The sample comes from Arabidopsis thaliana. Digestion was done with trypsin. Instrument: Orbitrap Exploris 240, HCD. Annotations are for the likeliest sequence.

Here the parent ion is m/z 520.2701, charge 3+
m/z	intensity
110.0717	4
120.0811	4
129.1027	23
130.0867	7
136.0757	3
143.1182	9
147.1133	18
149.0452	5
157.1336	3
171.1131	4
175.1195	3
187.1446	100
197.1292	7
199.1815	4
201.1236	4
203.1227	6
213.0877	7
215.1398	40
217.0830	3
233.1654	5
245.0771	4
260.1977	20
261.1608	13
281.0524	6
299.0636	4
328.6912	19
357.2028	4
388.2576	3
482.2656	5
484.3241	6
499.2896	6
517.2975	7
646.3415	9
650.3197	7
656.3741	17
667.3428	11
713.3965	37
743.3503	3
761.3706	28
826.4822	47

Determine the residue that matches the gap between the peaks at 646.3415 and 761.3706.
Gap 115.0291: aspartate (D), residue mass 115.0269.

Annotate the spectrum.
129.1027 (y1-18), 130.0867 (y1-17), 147.1133 (y1), 215.1398 (a2), 260.1977 (y2), 388.2576 (y3), 482.2656 (b4-18), 499.2896 (y4-18), 517.2975 (y4), 646.3415 (y5), 667.3428 (b6-18), 743.3503 (y6-18), 761.3706 (y6)

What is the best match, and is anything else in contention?
ELKEQGLDEEQLK
Probability correct: 0.99

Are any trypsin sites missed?
No cut occurred after K3, so the count is 1.

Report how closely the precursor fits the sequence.
The expected m/z is 520.2701, making the error -0.1 ppm.

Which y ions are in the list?
y1, y2, y3, y4, y5 and y6.

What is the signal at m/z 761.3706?
The identity of the m/z 761.3706 peak is y6: the last 6 residues (DEEQLK), charge 1+.